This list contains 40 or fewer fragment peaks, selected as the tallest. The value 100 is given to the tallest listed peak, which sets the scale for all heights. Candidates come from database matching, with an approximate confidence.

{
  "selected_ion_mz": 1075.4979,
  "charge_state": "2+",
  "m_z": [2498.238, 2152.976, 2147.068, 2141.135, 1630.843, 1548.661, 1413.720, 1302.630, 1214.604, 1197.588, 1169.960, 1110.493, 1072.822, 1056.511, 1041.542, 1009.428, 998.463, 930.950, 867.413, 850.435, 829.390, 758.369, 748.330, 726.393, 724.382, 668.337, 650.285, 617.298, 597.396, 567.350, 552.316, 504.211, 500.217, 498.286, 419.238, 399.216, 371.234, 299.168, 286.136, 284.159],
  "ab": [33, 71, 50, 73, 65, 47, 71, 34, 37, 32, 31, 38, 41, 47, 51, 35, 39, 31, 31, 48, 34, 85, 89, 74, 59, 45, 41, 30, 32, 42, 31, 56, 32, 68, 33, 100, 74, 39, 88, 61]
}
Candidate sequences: {"N(deam)GMTVLMMGSADALPEEPSAK": 0.40}
Measured neutral mass: 2148.981 Da
Assigned peaks:
- y10, 1056.511
- y12, 1214.604
- b5, 504.211
- b6, 617.298
- b7, 748.330

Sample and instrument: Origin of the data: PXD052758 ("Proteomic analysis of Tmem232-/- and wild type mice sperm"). In terms of species, the sample is from Mus musculus. Sample conditions: material: sperm from caudal epididymis; time: 8 weeks old; multiplexed genotypes: Tmem232 knockout and wild type. Digestion: trypsin. Measurements were performed with timsTOF Pro as the instrument. Fragments with a clear isotope pattern were recalculated as singly charged ions.